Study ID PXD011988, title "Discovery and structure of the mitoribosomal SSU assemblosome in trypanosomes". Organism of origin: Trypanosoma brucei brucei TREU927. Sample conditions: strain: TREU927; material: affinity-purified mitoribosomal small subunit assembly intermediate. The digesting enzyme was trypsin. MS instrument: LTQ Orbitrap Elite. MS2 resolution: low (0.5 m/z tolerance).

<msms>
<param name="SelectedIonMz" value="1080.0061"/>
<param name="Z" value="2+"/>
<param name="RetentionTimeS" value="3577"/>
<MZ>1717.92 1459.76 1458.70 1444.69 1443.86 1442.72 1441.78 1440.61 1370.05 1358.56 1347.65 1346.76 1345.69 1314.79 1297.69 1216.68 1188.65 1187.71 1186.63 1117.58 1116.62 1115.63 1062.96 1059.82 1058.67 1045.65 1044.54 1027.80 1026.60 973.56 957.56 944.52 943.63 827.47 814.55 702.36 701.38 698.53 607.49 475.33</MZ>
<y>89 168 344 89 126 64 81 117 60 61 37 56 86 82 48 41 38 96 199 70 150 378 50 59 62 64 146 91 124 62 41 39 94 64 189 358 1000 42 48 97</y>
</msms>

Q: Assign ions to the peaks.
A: 475.33 is y4; 698.53 is b6-H2O; 701.38 is y6; 702.36 is y6 iso1; 814.55 is y7; 827.47 is b7-H2O; 943.63 is y8; 944.52 is y8 iso1; 973.56 is b8; 1026.60 is b9-H2O; 1027.80 is b9-H2O iso1; 1044.54 is b9; 1045.65 is b9 iso1; 1058.67 is y9; 1115.63 is y10; 1116.62 is y10 iso1; 1186.63 is y11; 1187.71 is y11 iso1; 1216.68 is b11; 1297.69 is y12-NH3; 1314.79 is y12; 1345.69 is b12; 1346.76 is b12 iso1; 1440.61 is b13-H2O; 1443.86 is y13; 1444.69 is y13 iso1; 1458.70 is b13; 1459.76 is b13 iso1

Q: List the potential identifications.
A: EVLTC(cam)IEQAGDELPEGGWR - confident

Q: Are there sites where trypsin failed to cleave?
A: Count: 0.

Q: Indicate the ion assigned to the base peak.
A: m/z 701.38 is due to y6, that is, the last 6 residues (PEGGWR), charge 1+.